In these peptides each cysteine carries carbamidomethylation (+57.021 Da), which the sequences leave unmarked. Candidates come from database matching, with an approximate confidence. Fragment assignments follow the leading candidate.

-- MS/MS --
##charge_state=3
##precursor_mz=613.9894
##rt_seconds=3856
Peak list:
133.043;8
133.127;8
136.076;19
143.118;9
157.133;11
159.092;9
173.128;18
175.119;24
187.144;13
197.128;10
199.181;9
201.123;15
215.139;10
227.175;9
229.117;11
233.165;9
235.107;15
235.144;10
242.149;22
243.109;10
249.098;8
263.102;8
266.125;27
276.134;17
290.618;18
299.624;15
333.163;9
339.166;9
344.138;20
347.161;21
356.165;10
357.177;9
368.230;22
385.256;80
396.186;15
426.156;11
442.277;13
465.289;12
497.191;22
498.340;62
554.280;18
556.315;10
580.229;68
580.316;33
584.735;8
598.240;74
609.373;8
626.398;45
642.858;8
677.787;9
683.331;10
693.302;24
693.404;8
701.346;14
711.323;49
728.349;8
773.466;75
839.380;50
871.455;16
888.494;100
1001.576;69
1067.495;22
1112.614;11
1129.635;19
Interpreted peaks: {"y1": 175.119, "y3": 385.256, "y4": 498.340, "y5": 626.398, "y6": 773.466, "y7": 888.494, "y8": 1001.576, "y9": 1129.635, "b2": 266.125, "b3": 426.156, "b4": 497.191, "b4++": 249.098, "b5": 598.240, "b5++": 299.624, "b6": 711.323, "b6++": 356.165, "b7": 839.380, "b9": 1067.495, "b12++": 728.349, "y3-NH3": 368.230, "y5-NH3": 609.373, "y9-NH3": 1112.614, "y9-H2O++": 556.315, "b5-H2O": 580.229, "b5-H2O++": 290.618, "b6-H2O++": 347.161, "a6": 683.331, "internal TI-CO": 187.144, "internal TI-H2O": 197.128, "internal LD-CO": 201.123, "internal TI": 215.139, "internal LD": 229.117, "internal DF-CO": 235.107, "internal IQ": 242.149, "internal DF": 263.102, "internal FQ": 276.134, "internal QLD": 357.177, "C(cam) immonium": 133.043}
Top hit: HQCATIQLDFQLPIR, secure, 99%
Mods: only the fixed ones
Calculated monoisotopic mass: 1838.9461 Da
Mass error: +0.1 ppm
Explained intensity: 76%
Bonds covered: 12 of 14

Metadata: Origin (species): Homo sapiens. Sample conditions: strain: HCA2-hTert; material: primary fibroblasts; genotype: ATG5 knockout; treatment: heavy SILAC labeling (13C6 Arg, 13C6 Lys); time: 4 days of labeling; medium: SILAC MEM with 15% dialyzed FBS; setting: confluent quiescent culture; fraction: 7. Fragmented by HCD.